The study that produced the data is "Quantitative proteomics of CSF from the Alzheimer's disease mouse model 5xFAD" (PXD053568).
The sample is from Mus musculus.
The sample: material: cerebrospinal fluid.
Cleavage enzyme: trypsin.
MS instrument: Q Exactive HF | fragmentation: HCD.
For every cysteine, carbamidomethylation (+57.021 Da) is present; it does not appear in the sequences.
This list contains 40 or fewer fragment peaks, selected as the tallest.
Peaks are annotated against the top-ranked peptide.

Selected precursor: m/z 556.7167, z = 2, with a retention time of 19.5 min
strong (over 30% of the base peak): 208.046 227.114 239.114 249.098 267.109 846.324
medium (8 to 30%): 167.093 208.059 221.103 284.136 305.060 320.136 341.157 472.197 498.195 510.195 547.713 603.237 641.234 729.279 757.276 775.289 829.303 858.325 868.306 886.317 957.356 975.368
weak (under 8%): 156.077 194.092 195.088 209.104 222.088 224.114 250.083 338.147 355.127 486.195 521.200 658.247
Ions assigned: 227.114 y2 | 284.136 y3 | 341.157 y4 | 472.197 y5 | 603.237 y6 | 775.289 y8 | 846.324 y9 | 975.368 y10 | 267.109 b2 | 338.147 b3 | 510.195 b5 | 641.234 b6 | 829.303 b8 | 886.317 b9 | 209.104 y2-H2O | 757.276 y8-H2O | 957.356 y10-H2O | 249.098 b2-H2O | 320.136 b3-H2O | 868.306 b9-H2O | 239.114 a2 | 858.325 a9 | 547.713 p-H2O++ | 167.093 internal GH-CO | 195.088 internal GH
Hits: {"HEAGDMMGGHA": 0.99}
Mods: none
Elemental formula: C43H65N15O16S2
Monoisotopic mass: 1111.4175 Da
Precursor mass error: +1.2 ppm
Backbone bonds with an ion: 8 of 10
Residues the ladder does not order: G4-D5, H10-A11